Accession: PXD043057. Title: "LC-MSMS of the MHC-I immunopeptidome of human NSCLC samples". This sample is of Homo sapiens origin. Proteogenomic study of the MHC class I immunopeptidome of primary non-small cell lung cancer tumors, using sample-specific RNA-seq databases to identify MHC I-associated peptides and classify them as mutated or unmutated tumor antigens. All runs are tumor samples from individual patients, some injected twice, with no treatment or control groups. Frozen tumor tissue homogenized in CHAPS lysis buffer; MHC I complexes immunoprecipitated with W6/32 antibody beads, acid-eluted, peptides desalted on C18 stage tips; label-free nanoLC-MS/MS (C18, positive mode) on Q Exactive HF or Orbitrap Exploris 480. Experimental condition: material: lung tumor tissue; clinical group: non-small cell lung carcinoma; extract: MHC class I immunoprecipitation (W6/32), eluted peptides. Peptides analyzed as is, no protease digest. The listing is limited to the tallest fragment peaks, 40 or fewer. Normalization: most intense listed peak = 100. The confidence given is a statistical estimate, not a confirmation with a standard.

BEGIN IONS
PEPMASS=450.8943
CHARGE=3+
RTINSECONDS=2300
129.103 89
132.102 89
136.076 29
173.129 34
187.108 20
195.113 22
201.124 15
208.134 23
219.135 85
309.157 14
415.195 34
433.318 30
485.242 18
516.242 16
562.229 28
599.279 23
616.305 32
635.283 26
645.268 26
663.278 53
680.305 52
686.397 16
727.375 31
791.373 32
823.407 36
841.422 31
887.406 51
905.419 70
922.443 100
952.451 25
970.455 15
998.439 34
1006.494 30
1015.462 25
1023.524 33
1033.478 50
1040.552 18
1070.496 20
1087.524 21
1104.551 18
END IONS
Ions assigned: 132.10 is y1; 219.14 is y2; 415.20 is b3; 562.23 is b4; 663.28 is b5; 791.37 is b6; 905.42 is b7; 1033.48 is b8; 201.12 is y2-H2O; 599.28 is b5-CH4SO; 645.27 is b5-H2O; 727.38 is b6-CH4SO; 841.42 is b7-CH4SO; 887.41 is b7-H2O; 1015.46 is b8-H2O; 635.28 is a5
Best candidate: REEM[Oxidation]TKNQVSL
Estimated probability: 0.99
Not ruled out: nothing close
Modified residues: oxidation on M4; Molecular formula: C54H95N17O21S; Share of listed intensity explained: 47%; Bonds covered: 8 of 10; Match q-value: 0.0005; Order taken from the database: R1-E3